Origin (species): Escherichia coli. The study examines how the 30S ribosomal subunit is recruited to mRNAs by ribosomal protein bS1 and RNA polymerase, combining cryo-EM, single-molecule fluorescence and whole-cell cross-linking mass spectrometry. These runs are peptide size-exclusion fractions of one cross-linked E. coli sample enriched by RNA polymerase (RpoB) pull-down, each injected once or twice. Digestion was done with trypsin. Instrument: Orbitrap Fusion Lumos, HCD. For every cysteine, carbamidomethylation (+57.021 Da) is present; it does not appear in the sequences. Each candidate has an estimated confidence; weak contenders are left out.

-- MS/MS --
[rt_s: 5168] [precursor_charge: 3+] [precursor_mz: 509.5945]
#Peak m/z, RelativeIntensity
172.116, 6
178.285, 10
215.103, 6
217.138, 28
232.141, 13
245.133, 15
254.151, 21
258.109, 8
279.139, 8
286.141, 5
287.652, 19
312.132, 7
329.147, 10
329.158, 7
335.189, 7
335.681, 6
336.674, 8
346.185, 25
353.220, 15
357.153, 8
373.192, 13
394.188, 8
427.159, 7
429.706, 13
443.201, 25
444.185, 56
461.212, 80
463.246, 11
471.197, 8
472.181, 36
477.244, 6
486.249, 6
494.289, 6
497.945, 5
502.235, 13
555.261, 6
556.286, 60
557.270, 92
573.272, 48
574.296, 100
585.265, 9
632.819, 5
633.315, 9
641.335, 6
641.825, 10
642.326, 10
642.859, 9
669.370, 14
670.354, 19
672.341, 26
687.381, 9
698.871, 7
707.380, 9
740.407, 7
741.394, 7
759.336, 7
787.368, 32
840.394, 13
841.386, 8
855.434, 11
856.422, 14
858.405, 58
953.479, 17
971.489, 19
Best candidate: no peptide assigned
Observed mass: 1525.762 Da